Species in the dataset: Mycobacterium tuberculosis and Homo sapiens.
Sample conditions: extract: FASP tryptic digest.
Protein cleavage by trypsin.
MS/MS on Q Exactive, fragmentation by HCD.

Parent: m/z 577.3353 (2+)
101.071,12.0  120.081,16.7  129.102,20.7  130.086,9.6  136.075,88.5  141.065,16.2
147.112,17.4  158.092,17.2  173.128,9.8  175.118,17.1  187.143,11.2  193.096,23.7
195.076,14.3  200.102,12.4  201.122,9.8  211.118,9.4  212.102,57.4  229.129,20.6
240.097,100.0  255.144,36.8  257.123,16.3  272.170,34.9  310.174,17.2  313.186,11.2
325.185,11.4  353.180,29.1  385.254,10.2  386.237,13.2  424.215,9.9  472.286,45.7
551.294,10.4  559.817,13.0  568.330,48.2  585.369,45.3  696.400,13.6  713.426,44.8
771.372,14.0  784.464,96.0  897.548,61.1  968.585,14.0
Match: [+57.0215]-QALAQISLPR
Reliability: low
Assigned peaks: immonium Q = 101.071 | a1 = 158.092 | internal-IS-CO = 173.128 | y1 = 175.118 | internal-AQ = 200.102 | internal-IS = 201.122 | a2 = 229.129 | b2-NH3 = 240.097 | y2-NH3 = 255.144 | b2 = 257.123 | y2 = 272.170 | internal-LAQ = 313.186 | b3-NH3 = 353.180 | y3 = 385.254 | b4-NH3 = 424.215 | y4 = 472.286 | b5-H2O = 551.294 | prec-H2O^2 = 568.330 | y5 = 585.369 | y6-NH3 = 696.400 | y6 = 713.426 | y7 = 784.464 | y8 = 897.548 | y9 = 968.585